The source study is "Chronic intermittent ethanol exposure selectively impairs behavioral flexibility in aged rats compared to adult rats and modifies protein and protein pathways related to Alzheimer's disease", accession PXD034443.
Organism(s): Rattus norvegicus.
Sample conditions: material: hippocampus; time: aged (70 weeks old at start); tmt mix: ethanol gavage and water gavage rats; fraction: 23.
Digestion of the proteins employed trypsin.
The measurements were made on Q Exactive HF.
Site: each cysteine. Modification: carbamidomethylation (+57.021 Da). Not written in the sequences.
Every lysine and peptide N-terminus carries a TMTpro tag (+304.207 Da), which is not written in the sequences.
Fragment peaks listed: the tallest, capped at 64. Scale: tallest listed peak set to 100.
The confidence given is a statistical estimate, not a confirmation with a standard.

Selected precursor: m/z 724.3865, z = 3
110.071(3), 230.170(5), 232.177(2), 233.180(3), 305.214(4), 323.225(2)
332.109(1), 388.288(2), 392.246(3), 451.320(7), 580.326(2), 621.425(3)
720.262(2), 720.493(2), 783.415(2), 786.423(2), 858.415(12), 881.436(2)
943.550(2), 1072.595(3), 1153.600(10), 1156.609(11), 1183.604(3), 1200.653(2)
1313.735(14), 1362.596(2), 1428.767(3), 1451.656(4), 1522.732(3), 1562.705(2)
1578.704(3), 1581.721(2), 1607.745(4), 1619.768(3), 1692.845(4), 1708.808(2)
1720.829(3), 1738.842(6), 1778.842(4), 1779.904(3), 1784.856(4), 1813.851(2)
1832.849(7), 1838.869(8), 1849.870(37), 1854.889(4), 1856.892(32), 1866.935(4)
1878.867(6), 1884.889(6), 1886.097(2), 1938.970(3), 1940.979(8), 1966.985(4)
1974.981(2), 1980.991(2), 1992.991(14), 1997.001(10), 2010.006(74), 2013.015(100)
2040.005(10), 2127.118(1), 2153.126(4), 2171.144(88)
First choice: SSTYDLQESNVGLK, carrying a sodium ion in place of a proton (+21.982 Da) at an undetermined site
Assignment confidence: toss-up
Could also be: none
Ions assigned: 451.320 y1+; 621.425 y3+; 720.493 y4+; 1072.595 y7+; 1200.653 y8+; 1313.735 y9+; 1428.767 y10+; 1779.904 y13+; 392.246 b1+; 580.326 b3+; 858.415 b5+; 1451.656 b10+; 1607.745 b12+; 1720.829 b13+; 1692.845 a13+; 2171.144 precursor+; 305.214 tag ion